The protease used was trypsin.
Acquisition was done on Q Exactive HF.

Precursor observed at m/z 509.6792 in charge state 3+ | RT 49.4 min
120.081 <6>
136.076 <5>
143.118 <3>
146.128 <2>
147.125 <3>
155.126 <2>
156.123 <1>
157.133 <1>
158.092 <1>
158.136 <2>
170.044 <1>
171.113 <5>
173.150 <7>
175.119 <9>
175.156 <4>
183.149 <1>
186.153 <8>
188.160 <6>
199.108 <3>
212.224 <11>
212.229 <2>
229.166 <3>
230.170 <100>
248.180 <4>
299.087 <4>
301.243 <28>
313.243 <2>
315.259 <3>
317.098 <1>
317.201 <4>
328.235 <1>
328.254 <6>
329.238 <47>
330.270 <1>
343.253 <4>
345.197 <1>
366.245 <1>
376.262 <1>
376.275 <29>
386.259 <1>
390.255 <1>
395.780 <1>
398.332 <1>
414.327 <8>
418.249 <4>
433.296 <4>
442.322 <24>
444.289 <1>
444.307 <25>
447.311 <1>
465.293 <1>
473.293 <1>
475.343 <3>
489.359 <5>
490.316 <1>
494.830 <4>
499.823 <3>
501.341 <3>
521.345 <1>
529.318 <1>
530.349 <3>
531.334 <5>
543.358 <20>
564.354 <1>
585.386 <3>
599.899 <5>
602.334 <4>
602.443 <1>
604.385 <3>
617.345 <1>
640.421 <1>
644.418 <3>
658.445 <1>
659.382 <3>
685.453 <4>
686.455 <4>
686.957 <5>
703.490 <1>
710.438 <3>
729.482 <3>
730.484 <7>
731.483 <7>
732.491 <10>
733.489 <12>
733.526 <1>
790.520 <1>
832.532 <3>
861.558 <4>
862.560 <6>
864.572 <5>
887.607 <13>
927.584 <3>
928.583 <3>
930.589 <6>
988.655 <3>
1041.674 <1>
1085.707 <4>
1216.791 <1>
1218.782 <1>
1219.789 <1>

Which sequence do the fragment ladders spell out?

The precursor ion (m/z 509.6792, charge 3+) has a neutral mass of 1526.016 Da.

Start at 19.018 (water plus a proton) and follow the y series from the C-terminus:
y1 376.275: +357.257 = K(+229.16)
y2 733.526: +357.251 = K(+229.16)
y4 887.607: +154.081 = a gap that may be G + P (this step gives no order)
y5 988.655: +101.048 = T
y6 1085.707: +97.052 = P
Step from the final y ion to the whole peptide (MH+): 441.32 = a gap that may be L/I + V, after taking off the terminal +229.16 (this step gives no order)

The b ions, taken from the N-terminus, build up from a proton (1.007):
b1 329.238: +328.231 = V with the terminal +229.16
b2 442.322: +113.084 = L/I
b4 640.421: +198.099 = a gap that may be P + T (this step gives no order)

Partial sequence: [TMT6plex]-VLPT{154.081}K[TMT6plex]K[TMT6plex]. Any L could be I.

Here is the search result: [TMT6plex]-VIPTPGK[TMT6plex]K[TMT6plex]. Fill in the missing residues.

154.081 = PG (calculated 154.074)
Its calculated mass is 1526.016 Da, and the precursor gives 1526.016.

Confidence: high, 99%
Fragment assignments: 230.170 (cleaved tag) | 301.243 (a1) | 329.238 (b1) | 376.275 (y1) | 395.780 (y3++) | 414.327 (a2) | 442.322 (b2) | 444.307 (y4++) | 494.830 (y5++) | 543.358 (y6++) | 599.899 (y7++) | 640.421 (b4) | 710.438 (internal PTPGK[TMT6plex]) | 733.526 (y2) | 887.607 (y4) | 988.655 (y5) | 1085.707 (y6)